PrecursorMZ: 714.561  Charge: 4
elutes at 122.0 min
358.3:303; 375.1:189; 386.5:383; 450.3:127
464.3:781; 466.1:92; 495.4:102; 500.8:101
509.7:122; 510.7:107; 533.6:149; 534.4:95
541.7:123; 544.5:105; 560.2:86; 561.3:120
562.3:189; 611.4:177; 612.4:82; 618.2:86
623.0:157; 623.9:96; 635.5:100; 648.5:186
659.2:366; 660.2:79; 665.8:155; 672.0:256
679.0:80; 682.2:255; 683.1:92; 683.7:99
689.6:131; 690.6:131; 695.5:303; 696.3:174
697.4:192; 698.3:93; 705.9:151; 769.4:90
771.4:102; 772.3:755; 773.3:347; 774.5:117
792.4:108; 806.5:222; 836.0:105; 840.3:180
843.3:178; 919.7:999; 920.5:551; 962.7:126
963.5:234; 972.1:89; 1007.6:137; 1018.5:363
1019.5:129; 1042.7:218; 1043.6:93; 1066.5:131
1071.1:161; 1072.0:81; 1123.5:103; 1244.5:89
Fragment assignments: 358.3 [y6^2+], 464.3 [b2 or y3], 561.3 [y4], 611.4 [b3], 612.4 [b3 isotope], 618.2 [y5], 771.4 [b4], 772.3 [y7], 773.3 [y7 isotope], 806.5 [y16^2+], 836.0 [b12^2+], 843.3 [y8], 919.7 [y18^2+], 1018.5 [b6], 1019.5 [b6 isotope], 1042.7 [b17^2+], 1071.1 [b18^2+], 1244.5 [b8]
Top candidate: (+229.16)-FSFC(+57.02)C(+57.02)SPEPEAEAEAAAGPGPC(+57.02)ER
Est. probability: 90%
Mods: a TMT 6/10/11-plex tag on the N-terminus, carbamidomethylation on C4, carbamidomethylation on C5 and carbamidomethylation on C22
Molecular formula: C117[13C]4H180N31[15N]O42S3
Explained intensity: 42%
Cleavages seen: 10 of 23
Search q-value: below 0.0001
Protein match: Sequestosome-1 (SQSTM1, Q13501)
Taxon: Homo sapiens
Precursor neutral mass: 2854.215 Da
Residues the ladder does not order: F1-F3, C5-S6, P7-E8, P9-E12, A13-A16, P21-R24

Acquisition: Sample organism: Homo sapiens. The sample was digested using trypsin. Spectra were acquired by CID fragmentation; the instrument was Orbitrap Fusion. Low-resolution MS/MS; allow 0.5 m/z on fragment masses.